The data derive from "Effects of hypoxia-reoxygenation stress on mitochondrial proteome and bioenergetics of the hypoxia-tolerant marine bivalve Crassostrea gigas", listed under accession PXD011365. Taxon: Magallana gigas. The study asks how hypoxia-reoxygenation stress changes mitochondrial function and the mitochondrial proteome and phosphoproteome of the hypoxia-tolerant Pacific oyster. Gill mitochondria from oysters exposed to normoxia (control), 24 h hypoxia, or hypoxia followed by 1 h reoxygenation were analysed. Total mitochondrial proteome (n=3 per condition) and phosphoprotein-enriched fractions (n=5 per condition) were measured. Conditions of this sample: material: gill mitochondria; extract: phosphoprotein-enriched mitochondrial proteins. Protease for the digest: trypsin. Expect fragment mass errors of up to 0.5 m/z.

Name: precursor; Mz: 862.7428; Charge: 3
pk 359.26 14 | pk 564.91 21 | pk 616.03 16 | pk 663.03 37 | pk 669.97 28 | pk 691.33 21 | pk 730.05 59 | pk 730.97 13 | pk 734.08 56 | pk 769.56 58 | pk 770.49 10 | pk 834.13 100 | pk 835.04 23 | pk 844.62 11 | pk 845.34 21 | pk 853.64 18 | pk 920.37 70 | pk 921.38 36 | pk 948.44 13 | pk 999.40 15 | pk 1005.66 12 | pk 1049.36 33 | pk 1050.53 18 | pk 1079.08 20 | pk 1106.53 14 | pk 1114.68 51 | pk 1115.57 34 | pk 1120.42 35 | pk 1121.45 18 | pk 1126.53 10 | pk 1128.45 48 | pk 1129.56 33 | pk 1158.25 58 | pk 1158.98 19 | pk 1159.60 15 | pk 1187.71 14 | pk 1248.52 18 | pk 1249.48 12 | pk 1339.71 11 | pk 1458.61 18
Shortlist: unassigned
Measured neutral mass: 2585.207 Da